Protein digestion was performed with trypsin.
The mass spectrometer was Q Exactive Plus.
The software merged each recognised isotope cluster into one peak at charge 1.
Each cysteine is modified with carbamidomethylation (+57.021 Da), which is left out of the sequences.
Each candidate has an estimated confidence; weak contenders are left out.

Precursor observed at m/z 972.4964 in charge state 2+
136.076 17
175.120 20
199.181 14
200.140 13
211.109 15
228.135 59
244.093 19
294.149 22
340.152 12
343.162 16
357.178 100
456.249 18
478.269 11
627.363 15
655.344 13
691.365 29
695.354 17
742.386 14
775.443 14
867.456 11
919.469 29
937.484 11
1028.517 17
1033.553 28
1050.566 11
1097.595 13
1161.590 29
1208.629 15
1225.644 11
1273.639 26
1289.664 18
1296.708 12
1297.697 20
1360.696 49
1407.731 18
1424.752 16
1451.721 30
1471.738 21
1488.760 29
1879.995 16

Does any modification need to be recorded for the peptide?
Yes. Modification(s): oxidation on M15.

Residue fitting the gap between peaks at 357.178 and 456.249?
Measured gap 99.071 versus residue mass 99.068: a match to valine (V).

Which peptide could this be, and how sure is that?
{"LNEVQAQELIDHFIM(ox)K": 0.99}

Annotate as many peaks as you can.
a2 = 200.140 | b2-NH3 = 211.109 | b2 = 228.135 | int NE = 244.093 | y2 = 294.149 | b3-NH3 = 340.152 | int NEV = 343.162 | b3 = 357.178 | b4 = 456.249 | y5-CH4SO = 627.363 | b6 = 655.344 | y5 = 691.365 | y6-CH4SO = 742.386 | y7 = 919.469 | y9-CH4SO = 1097.595 | y9 = 1161.590 | y10 = 1289.664 | y11 = 1360.696 | y12-CH4SO = 1424.752 | y12-NH3 = 1471.738 | y12 = 1488.760